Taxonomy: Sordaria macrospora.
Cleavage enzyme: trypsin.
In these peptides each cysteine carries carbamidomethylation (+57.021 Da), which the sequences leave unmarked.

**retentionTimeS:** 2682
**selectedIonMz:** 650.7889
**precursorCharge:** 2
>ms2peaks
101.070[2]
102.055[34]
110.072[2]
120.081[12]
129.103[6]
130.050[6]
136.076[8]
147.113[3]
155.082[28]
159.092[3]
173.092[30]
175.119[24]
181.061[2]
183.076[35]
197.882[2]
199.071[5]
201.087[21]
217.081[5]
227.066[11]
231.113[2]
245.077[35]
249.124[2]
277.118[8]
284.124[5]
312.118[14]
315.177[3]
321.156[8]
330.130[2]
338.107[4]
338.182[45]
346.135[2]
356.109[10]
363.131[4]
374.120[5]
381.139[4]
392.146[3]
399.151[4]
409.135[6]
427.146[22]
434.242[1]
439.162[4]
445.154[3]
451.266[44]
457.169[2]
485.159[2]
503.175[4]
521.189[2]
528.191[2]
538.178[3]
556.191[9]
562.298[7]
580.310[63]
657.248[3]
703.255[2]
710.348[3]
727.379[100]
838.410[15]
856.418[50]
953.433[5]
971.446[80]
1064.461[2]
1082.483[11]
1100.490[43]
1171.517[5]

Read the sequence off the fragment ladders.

The 2+ precursor ion, m/z 650.7889, has neutral mass 1299.563 Da.

y series, read from the C-terminus, starting from water plus a proton (19.018):
y1 175.119: +156.101 = R
y2 338.182: +163.063 = Y
y3 451.266: +113.084 = L/I
y4 580.310: +129.044 = E
y5 727.379: +147.069 = F
y6 856.418: +129.039 = E
y7 971.446: +115.028 = D
y8 1100.490: +129.044 = E
y9 1171.517: +71.027 = A
The last y ion falls 129.05 short of MH+, which corresponds to E

b ladder (N-terminus first), start = proton (1.007):
b2 201.087: +200.080 = possibly A + E
b3 330.130: +129.043 = E
b4 445.154: +115.024 = D

The peptide assignment is EAEDEFEIYR, for which the calculated mass is 1299.562 Da. These steps cannot tell L from I.

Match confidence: 99%
Matched peaks: 102.055 = a1 | 120.081 = immonium F | 136.076 = immonium Y | 173.092 = a2 | 175.119 = y1 | 183.076 = b2-H2O | 201.087 = b2 | 217.081 = internal ED-CO | 227.066 = internal ED-H2O | 245.077 = internal ED | 249.124 = internal EF-CO | 277.118 = internal EF | 312.118 = b3-H2O | 321.156 = y2-NH3 | 330.130 = b3 | 338.182 = y2 | 356.109 = internal EDE-H2O | 374.120 = internal EDE | 392.146 = internal DEF | 427.146 = b4-H2O | 434.242 = y3-NH3 | 445.154 = b4 | 451.266 = y3 | 521.189 = internal EDEF | 556.191 = b5-H2O | 562.298 = y4-H2O | 580.310 = y4 | 703.255 = b6-H2O | 710.348 = y5-NH3 | 727.379 = y5 | 838.410 = y6-H2O | 856.418 = y6 | 953.433 = y7-H2O | 971.446 = y7 | 1082.483 = y8-H2O | 1100.490 = y8 | 1171.517 = y9